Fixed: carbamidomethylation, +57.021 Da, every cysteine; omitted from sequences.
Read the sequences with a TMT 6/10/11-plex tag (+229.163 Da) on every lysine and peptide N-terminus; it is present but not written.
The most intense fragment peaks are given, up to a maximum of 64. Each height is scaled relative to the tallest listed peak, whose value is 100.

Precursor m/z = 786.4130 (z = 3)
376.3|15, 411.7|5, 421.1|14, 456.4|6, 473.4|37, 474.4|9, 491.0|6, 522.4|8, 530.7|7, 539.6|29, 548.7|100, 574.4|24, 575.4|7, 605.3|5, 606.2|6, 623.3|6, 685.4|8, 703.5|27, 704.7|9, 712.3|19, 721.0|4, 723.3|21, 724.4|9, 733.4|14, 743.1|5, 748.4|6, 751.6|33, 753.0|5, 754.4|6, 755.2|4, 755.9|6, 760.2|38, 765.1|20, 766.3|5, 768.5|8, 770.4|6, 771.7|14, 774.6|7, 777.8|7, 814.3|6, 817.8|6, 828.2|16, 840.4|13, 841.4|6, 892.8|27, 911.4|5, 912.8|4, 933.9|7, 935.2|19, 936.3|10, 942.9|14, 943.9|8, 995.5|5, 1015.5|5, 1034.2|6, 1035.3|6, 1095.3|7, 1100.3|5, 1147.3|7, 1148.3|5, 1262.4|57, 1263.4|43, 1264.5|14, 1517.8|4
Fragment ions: 376.3 is y1, 473.4 is y2, 703.5 is y4, 840.4 is y5, 421.1 is y5^2, 911.4 is y6, 548.7 is y8^2, 712.3 is y11^2, 723.3 is b4, 1262.4 is b9, 1517.8 is b12, 828.2 is b13^2, 892.8 is b14^2, 942.9 is b15^2, 685.4 is y4-H2O, 933.9 is b15-H2O^2, 574.4 is y3 or b8^2, 935.2 is y15^2 or b6, 474.4 is y2 isotope, 724.4 is b4 isotope, 841.4 is y5 isotope, 1263.4 is b9 isotope
Best match: VCAYPDVIDPSAHETPK, probability 0.99
Modifications: only the fixed ones
Theoretical neutral mass: 2356.2139 Da
Precursor error: +1.4 ppm
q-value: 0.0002
Source protein: WD repeat-containing protein 47 (WDR47, O94967)
Taxon: Homo sapiens
Order not shown by the fragments: V1-Y4, P5-D6, V7-D9, P10-S11

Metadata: The analysed material came from Homo sapiens. Sample details: run type: fraction series; material: hiPSC-derived pancreatic endocrine cells and adult pancreatic islets (mixed in TMT pool); extract: basic pH reversed-phase peptide fraction. Digestion enzyme: trypsin. Mass spectrometer: Orbitrap Fusion. Fragmentation method: CID. Expect fragment mass errors of up to 0.5 m/z.